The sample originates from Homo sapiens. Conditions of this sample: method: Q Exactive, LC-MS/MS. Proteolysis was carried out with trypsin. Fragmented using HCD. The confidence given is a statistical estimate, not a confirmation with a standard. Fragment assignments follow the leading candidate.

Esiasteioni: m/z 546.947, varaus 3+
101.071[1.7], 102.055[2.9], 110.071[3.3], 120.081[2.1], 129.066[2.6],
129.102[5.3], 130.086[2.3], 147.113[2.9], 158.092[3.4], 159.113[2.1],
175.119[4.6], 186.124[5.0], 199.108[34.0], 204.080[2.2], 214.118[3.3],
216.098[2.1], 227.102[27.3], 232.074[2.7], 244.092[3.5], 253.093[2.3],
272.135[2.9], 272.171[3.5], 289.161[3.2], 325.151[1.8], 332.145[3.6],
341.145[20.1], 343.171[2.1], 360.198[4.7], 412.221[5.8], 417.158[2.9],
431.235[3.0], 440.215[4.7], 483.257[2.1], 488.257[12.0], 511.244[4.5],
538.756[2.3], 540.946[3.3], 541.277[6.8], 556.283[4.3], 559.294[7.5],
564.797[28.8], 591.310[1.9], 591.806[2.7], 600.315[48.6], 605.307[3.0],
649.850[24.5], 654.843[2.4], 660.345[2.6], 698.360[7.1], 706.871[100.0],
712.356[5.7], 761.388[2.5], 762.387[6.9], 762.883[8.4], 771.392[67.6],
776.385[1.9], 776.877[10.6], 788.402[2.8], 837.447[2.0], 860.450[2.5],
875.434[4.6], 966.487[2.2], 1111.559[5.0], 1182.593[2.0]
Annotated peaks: 706.871 (y16^2), 771.392 (y17^2), 600.315 (y14^2), 199.108 (a2), 564.797 (y13^2), 227.102 (b2), 649.850 (y15^2), 341.145 (b3), 488.257 (y6), 762.883 (y17-NH3^2), 559.294 (y7), 698.360 (y16-NH3^2), 762.387 (y17-H2O^2), 541.277 (p-NH3^3), 412.221 (a4), 186.124 (internal NV-CO), 1111.559 (y13-NH3), 360.198 (y4), 440.215 (b4), 175.119 (y1), 875.434 (y11), 556.283 (y13-NH3^2), 244.092 (internal EN), 158.092 (y1-NH3), 540.946 (p-H2O^3), 214.118 (internal NV), 289.161 (y3), 431.235 (y5), 272.135 (y3-NH3), 102.055 (imm(E)), 788.402 (y10), 591.806 (y14-NH3^2), 660.345 (y8), 129.066 (internal GA), 216.098 (internal SGA), 343.171 (y4-NH3), 1182.593 (y14-NH3), 591.310 (y14-H2O^2), 101.071 (internal GA-CO)
Top hit: PENVAPRSGATAGAAGGR (very strong, 99%)
Matched intensity: 86%; Cleavages seen: 14 of 17; Protein: T-complex protein 1 subunit delta (CCT4, P50991); Position in protein: 2-19; Protein's organism: Homo sapiens; Residues the ladder does not order: P6-R7, G9-A10